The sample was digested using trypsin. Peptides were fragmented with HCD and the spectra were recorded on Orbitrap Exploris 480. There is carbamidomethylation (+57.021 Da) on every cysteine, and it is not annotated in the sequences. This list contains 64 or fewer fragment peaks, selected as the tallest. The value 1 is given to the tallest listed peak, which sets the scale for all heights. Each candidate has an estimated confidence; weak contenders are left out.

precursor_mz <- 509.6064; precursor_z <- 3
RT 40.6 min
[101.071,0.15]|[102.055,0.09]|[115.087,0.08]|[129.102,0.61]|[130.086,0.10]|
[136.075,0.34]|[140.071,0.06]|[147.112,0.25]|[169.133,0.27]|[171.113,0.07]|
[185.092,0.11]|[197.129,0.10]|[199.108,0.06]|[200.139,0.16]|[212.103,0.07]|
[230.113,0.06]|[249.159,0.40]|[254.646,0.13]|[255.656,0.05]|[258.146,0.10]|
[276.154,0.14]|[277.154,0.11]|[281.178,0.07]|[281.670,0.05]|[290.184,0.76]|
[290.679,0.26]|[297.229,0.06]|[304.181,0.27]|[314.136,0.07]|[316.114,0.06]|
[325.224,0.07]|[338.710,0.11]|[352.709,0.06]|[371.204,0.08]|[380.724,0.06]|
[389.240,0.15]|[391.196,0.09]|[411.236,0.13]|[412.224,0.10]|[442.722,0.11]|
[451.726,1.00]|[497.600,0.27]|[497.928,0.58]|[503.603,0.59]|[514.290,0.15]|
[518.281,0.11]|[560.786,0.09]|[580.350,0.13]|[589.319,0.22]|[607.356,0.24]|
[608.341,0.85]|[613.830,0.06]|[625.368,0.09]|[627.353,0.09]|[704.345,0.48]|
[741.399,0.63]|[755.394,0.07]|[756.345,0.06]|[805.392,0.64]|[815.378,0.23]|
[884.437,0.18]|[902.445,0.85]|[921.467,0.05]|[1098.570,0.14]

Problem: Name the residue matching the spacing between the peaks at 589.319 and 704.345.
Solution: The two peaks differ by 115.026; this matches aspartate (D), residue mass 115.027.

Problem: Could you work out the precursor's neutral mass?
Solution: It is 1525.797 Da, since (m/z − 1.00728) × 3 gives that value.

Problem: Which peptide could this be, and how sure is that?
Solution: QTAKPVPTDAEIEK, 99%

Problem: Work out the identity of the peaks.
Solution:
a1: 101.071
immonium E: 102.055
y1-H2O: 129.102
y1-NH3: 130.086
y1: 147.112
int(PV-CO): 169.133
int(PT-CO): 171.113
int(PV): 197.129
int(PT): 199.108
int(AK): 200.139
b2-H2O: 212.103
b2: 230.113
b5-H2O^2: 254.646
y2-H2O: 258.146
y2: 276.154
b6-H2O^2: 304.181
int(PTD): 314.136
int(DAE): 316.114
int(KPV): 325.224
b7-H2O^2: 352.709
y3: 389.240
b4-H2O: 411.236
y8-H2O^2: 442.722
y8^2: 451.726
prec-H2O^3: 503.603
y4: 518.281
b11-H2O^2: 560.786
y5: 589.319
b6-H2O: 607.356
b6-NH3: 608.341
y11^2: 613.830
b6: 625.368
y6: 704.345
y7: 805.392
y8-H2O: 884.437
y8: 902.445
b9-NH3: 921.467
y10: 1098.570